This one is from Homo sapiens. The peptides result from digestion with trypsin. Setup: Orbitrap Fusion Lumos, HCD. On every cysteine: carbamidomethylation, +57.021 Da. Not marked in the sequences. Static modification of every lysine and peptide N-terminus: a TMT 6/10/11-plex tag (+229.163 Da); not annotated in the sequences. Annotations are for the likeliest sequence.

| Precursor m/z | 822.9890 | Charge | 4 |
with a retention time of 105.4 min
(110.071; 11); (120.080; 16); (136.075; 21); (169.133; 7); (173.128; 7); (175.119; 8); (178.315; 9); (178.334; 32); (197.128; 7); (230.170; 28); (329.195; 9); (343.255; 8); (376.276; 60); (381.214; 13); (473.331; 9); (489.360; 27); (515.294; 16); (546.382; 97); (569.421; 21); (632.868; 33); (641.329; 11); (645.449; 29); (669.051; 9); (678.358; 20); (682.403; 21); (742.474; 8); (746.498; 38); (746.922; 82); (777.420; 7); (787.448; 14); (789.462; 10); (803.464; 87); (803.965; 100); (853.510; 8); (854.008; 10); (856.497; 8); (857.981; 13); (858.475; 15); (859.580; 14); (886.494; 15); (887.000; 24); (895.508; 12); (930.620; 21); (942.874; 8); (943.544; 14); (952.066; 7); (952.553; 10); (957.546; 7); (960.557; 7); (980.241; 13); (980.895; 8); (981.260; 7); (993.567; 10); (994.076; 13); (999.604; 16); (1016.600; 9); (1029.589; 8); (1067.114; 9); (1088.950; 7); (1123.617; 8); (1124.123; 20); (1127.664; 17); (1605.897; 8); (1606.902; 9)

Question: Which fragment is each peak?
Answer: 376.28 y(1) +K; 489.36 y(2) +L; 546.38 y(3) +G; 645.45 y(4) +V; 746.50 y(5) +T; 859.58 y(6) +L; 930.62 y(7) +A; 343.26 b(1) +L; 569.42 b(3) +LL; 999.60 b(7); 1127.66 b(8) +Q; 632.87 b(9)++ +H; 682.40 b(10)++ +V; 746.92 b(11)++ +E; 803.46 b(12)++ +I; 895.51 b(14)++ +PS; 1123.62 b(19)++; 886.49 b(14)-H2O++; 887.00 b(14)-NH3++; 943.54 b(15)-NH3++; 993.57 b(16)-H2O++; 1029.59 b(17)-NH3++; 110.07 immonium H; 120.08 immonium F; 230.17 intact tag; 803.97 b(12)++ iso1; 994.08 b(16)-H2O++ iso1; 1124.12 b(19)++ iso1

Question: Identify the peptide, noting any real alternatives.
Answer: LLLPFADQHVEIPSLTAGNIALTVGLK
ID confidence: confident

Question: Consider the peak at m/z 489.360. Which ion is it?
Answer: Assignment for m/z 489.360: y(2), i.e. the last 2 residues (LK), charge 1+.

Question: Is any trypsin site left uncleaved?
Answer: None present.

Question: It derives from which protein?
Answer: Ribosome-releasing factor 2, mitochondrial (GFM2, Q969S9), residues 413 to 439.

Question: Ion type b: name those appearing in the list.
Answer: b1, b3, b7, b8, b9, b10, b11, b12, b14 and b19.